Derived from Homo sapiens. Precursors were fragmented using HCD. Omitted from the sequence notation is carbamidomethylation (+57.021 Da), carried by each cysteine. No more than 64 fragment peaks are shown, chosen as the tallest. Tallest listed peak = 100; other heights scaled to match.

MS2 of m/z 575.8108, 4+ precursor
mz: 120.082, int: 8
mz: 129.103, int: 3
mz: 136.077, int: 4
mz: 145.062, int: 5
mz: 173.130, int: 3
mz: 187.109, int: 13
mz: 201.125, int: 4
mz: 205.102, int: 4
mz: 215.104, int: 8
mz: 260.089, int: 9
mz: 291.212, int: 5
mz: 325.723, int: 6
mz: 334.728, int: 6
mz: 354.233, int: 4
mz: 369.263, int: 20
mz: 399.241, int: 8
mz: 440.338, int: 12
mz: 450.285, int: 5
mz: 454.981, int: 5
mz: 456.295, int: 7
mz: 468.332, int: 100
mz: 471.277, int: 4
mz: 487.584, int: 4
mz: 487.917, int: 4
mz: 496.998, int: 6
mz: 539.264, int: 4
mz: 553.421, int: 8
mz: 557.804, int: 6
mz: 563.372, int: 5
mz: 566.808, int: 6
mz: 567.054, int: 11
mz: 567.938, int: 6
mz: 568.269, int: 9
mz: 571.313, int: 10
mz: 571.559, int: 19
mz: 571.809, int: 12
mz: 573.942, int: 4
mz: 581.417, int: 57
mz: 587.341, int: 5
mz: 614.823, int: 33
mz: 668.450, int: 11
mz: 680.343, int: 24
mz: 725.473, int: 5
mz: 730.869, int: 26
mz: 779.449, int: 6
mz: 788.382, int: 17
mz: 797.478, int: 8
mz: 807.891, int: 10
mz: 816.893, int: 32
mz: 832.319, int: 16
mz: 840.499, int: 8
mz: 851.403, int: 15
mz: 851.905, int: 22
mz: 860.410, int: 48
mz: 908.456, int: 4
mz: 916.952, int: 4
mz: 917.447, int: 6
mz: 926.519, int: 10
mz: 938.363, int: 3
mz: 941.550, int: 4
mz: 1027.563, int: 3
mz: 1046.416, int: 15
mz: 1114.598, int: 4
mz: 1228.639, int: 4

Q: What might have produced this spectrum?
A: RVIVLSGDTMNSTFSEIFRK, probability 99%

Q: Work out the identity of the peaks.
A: [(450.285, "y3"), (563.372, "y4"), (779.449, "y6"), (926.519, "y7"), (1027.563, "y8"), (1114.598, "y9"), (557.804, "y9++"), (1228.639, "y10"), (614.823, "y10++"), (680.343, "y11++"), (730.869, "y12++"), (487.584, "y12+++"), (788.382, "y13++"), (816.893, "y14++"), (860.410, "y15++"), (573.942, "y15+++"), (916.952, "y16++"), (369.263, "b3"), (468.332, "b4"), (581.417, "b5"), (291.212, "b5++"), (668.450, "b6"), (334.728, "b6++"), (725.473, "b7"), (840.499, "b8"), (941.550, "b9"), (471.277, "b9++"), (129.103, "y1-H2O"), (807.891, "y14-H2O++"), (851.403, "y15-H2O++"), (325.723, "b6-H2O++"), (354.233, "b7-H2O++"), (440.338, "a4"), (553.421, "a5"), (571.313, "parent-H2O++++"), (571.559, "parent-NH3++++"), (145.062, "int SG"), (173.130, "int LS-CO"), (201.125, "int LS"), (260.089, "int SGD"), (120.082, "imm F"), (487.917, "y12+++ iso1"), (571.809, "parent-NH3++++ iso1"), (851.905, "y15-H2O++ iso1"), (917.447, "y16++ iso1")]

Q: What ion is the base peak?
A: The ion observed at m/z 468.332 is b4. It represents the first 4 residues (RVIV), charge 1+.

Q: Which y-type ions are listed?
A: y3, y4, y6, y7, y8, y9, y10, y11, y12, y13, y14, y15 and y16.

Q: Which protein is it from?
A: Transketolase-like protein 2 (TKTL2, Q9H0I9), residues 338 to 357.

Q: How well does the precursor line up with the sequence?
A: Against the calculated m/z of 575.8071, the error is +6.4 ppm.